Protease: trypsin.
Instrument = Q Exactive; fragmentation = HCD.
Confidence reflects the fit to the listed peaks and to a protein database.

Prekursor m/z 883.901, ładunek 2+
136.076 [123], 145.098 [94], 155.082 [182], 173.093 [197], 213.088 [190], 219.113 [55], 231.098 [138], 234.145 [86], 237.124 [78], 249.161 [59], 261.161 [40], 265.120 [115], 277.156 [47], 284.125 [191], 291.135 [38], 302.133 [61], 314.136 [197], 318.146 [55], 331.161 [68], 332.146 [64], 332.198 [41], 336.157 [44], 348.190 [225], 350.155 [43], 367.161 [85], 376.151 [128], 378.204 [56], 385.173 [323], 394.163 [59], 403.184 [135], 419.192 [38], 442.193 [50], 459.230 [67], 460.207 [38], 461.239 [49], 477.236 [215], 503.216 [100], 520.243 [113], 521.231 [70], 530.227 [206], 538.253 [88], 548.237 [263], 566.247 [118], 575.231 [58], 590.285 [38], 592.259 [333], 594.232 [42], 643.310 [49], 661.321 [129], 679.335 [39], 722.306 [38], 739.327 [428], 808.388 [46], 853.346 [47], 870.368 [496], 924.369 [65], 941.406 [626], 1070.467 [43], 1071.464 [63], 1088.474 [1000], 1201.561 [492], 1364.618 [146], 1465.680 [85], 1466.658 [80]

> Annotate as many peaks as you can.
y2+ +SK (234.145), y3+ +N (348.190), y4+ +E (477.236), y5+ +D (592.259), y6+ +F (739.327), y7+ +M (870.368), y8+ +A (941.406), y9+ +F (1088.474), y10+ +I (1201.561), y11+ +Y (1364.618), y12+ +T (1465.680), b2+ +AT (173.093), b3+ +E (302.133), b4+ +T (403.184), b5+ +Y (566.247), b6+ +I (679.335), y3-NH3+ (331.161), y4-NH3+ (460.207), y5-NH3+ (575.231), y6-NH3+ (722.306), y7-NH3+ (853.346), y9-H2O+ (1070.467), b2-H2O+ (155.082), b3-H2O+ (284.125), b4-H2O+ (385.173), b5-H2O+ (548.237), b6-H2O+ (661.321), b7-H2O+ (808.388), a2+ (145.098), a5+ (538.253), internal TE-H2O (213.088), internal FA (219.113), internal TE (231.098), internal TY-CO (237.124), internal YI-CO (249.161), internal IF (261.161), internal TY (265.120), internal YI (277.156), internal TET-H2O (314.136), internal TET (332.146), internal IFA (332.198), internal FAM (350.155), internal ETY-H2O (376.151), internal TYI (378.204), internal ETY (394.163), imm. Y (136.076)

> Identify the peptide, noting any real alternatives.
{"ATETYIFAMFDENSK": "99%"}

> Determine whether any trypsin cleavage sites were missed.
None.

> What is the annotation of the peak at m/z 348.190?
Identity of m/z 348.190: y3+ - the last 3 residues (NSK), charge 1+.

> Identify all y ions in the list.
y2, y3, y4, y5, y6, y7, y8, y9, y10, y11 and y12.

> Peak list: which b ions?
b2, b3, b4, b5 and b6.